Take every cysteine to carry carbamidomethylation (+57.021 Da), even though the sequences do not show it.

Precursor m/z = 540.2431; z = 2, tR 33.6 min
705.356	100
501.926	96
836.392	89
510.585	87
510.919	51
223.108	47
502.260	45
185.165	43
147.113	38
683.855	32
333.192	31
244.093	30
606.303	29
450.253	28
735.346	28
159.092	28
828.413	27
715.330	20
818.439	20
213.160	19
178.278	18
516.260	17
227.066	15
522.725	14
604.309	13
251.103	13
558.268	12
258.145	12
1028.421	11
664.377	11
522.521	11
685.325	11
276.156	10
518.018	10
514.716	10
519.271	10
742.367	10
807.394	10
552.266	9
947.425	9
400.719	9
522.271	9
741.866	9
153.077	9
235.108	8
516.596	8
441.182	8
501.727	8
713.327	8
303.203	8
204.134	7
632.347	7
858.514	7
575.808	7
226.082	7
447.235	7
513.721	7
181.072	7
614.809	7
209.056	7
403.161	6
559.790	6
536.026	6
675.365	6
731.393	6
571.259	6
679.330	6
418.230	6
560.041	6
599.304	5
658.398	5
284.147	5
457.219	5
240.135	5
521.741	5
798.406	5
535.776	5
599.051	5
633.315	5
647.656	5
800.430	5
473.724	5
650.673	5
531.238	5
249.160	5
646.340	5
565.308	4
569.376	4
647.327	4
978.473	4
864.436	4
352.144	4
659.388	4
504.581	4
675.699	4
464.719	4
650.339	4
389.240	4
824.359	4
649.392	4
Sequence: DQTESWWK
Conf.: confident, 99%
Alternative assignments: none
Calculated monoisotopic mass: 1078.4720 Da
Precursor error: -0.3 ppm
Cleavages seen: 6 of 7
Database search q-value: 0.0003
Source protein: Bifunctional 3'-5' exonuclease/ATP-dependent helicase WRN (WRN, Q14191)
Protein positions: 1009-1016
Taxon: Homo sapiens
Peak labels: y1 147.113 | Imm-W 159.092 | b2-18 226.082 | b2-17 227.066 | b2 244.093 | y2 333.192 | int. ESW 403.161 | y7-18^2 473.724 | y3 519.271 | precursor-18^2 531.238 | y4 606.303 | y5 735.346 | y6 836.392 | y7-17 947.425

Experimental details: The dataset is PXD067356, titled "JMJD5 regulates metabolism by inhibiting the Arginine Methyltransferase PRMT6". Species listed for the study: Homo sapiens and Mus musculus. Conditions of this sample: genotype: JMJD5 catalytically dead mutant. The sample was digested using trypsin. Tandem mass spectra were obtained on Orbitrap Fusion Lumos by means of HCD fragmentation.